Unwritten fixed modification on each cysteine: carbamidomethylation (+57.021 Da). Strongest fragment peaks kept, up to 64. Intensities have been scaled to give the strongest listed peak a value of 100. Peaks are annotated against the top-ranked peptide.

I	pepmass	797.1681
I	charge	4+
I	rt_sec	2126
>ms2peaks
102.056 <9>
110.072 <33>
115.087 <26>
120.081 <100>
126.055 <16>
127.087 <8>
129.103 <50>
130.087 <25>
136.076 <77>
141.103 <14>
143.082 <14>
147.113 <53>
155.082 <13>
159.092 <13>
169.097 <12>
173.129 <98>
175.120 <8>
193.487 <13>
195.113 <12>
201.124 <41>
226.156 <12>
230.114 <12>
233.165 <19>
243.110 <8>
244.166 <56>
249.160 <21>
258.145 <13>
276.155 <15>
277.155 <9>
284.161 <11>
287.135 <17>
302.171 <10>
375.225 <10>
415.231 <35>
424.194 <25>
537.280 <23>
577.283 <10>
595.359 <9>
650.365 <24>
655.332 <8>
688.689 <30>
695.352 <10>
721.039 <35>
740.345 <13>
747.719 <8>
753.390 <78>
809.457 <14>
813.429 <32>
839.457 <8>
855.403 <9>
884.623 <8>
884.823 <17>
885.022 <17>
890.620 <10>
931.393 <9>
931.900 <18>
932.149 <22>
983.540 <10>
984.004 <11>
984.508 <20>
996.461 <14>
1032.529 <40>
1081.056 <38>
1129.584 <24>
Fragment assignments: 147.11: y1 | 415.23: y4 | 695.35: y13++ | 984.00: y18++ | 1032.53: y19++ | 688.69: y19+++ | 1081.06: y20++ | 721.04: y20+++ | 1129.58: y21++ | 753.39: y21+++ | 201.12: b2 | 302.17: b3 | 129.10: y1-H2O | 130.09: y1-NH3 | 284.16: b3-H2O | 655.33: b6-H2O | 839.46: b8-H2O | 173.13: a2 | 102.06: imm E | 110.07: imm H | 984.51: y18++ iso1
Potential peptides:
  TVTIEELAAPPPPVLMHHGESSQVLHPGNK (90%)
Mods: none
Chemical formula: C141H225N39O43S
Monoisotopic mass: 3184.6339 Da
Share of listed intensity explained: 45%
Bonds covered: 9 of 29
Taxon: Homo sapiens
Precursor neutral mass: 3184.643 Da

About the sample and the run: Taxonomy: Homo sapiens. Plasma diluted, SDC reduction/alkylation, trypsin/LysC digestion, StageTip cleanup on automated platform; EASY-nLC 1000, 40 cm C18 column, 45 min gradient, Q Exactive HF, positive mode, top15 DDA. Conditions of this sample: material: blood plasma. The fragmentation method was HCD.